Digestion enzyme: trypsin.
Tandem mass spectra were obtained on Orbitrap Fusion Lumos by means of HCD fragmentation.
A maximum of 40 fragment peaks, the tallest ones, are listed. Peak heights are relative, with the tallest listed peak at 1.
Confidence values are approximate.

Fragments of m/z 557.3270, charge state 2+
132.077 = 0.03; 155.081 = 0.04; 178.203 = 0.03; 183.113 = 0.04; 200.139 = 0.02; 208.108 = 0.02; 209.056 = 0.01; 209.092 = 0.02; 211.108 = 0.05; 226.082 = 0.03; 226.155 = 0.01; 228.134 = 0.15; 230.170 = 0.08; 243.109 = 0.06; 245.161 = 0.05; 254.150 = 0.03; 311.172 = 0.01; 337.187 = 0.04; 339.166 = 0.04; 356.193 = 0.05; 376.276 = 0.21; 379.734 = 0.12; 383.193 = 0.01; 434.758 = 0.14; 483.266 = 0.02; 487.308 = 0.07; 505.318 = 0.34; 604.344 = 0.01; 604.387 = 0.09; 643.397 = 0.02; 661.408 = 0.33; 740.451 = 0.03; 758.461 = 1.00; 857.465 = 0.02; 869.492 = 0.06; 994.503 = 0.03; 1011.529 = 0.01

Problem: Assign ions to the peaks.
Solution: 376.276 -> y1 | 505.318 -> y2 | 604.387 -> y3 | 661.408 -> y4 | 758.461 -> y5 | 379.734 -> y5^2 | 228.134 -> b2 | 356.193 -> b3 | 487.308 -> y2-18 | 643.397 -> y4-18 | 740.451 -> y5-18 | 869.492 -> y6-17 | 434.758 -> y6-18^2 | 211.108 -> b2-17 | 339.166 -> b3-17 | 200.139 -> a2 | 155.081 -> int PG | 243.109 -> int NQ | 254.150 -> int PGV | 383.193 -> int PGVE | 230.170 -> whole tag

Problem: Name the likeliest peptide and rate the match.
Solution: LNQPGVEK[TMT6plex] (very high)

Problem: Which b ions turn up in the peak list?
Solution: b2 and b3.

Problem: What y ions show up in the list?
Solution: y1, y2, y3, y4 and y5.

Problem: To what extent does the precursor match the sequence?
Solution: The error is +0.2 ppm, given a calculated m/z of 557.3269.